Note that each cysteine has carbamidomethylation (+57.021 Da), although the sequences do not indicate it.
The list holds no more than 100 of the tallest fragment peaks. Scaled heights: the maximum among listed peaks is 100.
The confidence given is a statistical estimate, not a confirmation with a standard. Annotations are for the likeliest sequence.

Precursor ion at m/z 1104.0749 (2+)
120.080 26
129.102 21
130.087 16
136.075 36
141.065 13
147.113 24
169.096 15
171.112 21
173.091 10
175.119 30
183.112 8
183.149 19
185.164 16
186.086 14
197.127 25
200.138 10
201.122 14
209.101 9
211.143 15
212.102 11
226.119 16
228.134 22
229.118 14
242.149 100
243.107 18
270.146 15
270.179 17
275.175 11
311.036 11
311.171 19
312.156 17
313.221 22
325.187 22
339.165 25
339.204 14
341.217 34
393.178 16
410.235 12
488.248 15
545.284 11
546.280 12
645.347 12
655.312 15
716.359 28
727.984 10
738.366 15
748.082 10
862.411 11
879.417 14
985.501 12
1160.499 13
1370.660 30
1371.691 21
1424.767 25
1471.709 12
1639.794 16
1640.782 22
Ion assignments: 147.11 is y1, 393.18 is y3, 655.31 is y5, 1370.66 is y11, 1471.71 is y12, 1639.79 is y14, 242.15 is b3, 341.22 is b4, 129.10 is y1-H2O, 130.09 is y1-NH3, 313.22 is a4, 270.15 is internal PAT, 270.18 is internal GLV, 325.19 is internal LNP, 488.25 is internal PLNY, 716.36 is internal PLNYLD, 136.08 is Y immonium
Interpretation: AGLVLNPATPLNYLDYVMDK
Confidence: probable
Modifications: none; Elemental formula: C101H159N23O30S; Calculated monoisotopic mass: 2206.1344 Da; Backbone bonds with an ion: 8 of 19; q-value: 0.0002; Protein: Ribulose-phosphate 3-epimerase (rpe, B4F0B4); Order not shown by the fragments: A1-L3, L5-N6, P7-A8, P10-D15, Y16-V17, M18-D19

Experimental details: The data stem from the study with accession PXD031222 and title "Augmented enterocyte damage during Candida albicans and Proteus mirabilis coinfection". The study covers Candida albicans and Proteus mirabilis HI4320. Conditions of this sample: strain: HI4320; medium: KBM cell culture medium; treatment: none (unconditioned medium); time: 5 h. Protein cleavage by trypsin. Recorded on Q Exactive HF.